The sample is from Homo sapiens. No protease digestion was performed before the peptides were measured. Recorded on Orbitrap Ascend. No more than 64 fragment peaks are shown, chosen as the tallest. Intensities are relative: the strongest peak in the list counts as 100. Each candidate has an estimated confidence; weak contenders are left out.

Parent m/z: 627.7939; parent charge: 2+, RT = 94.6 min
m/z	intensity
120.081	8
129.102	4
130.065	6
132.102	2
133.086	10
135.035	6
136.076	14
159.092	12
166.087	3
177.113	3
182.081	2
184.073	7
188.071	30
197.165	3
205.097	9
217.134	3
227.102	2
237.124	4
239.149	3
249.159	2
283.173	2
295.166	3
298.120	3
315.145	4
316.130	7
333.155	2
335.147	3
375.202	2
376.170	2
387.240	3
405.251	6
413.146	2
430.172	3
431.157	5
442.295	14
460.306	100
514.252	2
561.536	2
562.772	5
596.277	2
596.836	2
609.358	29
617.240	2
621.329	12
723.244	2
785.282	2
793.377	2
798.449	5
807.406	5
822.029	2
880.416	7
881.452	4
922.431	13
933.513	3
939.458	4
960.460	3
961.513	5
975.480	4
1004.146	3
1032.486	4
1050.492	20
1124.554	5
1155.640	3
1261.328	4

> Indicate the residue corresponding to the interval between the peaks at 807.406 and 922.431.
The observed gap, 115.025, agrees with the residue mass of aspartate (D), 115.027.

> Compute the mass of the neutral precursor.
In daltons, 1253.573, from (m/z − 1.00728) × 2.

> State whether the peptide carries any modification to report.
No, none.

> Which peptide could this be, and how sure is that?
KYLSEWDQW [0.99]

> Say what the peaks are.
y1 = 205.10; y2 = 333.16; b3 = 405.25; b5 = 621.33; b6 = 807.41; b7 = 922.43; b8 = 1050.49; y2-H2O = 315.15; y2-NH3 = 316.13; y3-H2O = 430.17; y3-NH3 = 431.16; y4-NH3 = 617.24; b3-H2O = 387.24; b8-H2O = 1032.49; imm(Y) = 136.08; imm(W) = 159.09

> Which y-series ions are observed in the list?
y1 and y2.

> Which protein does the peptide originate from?
Transmembrane channel-like protein 7 (TMC7, Q7Z402), residues 112 to 120.

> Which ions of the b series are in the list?
b3, b5, b6, b7 and b8.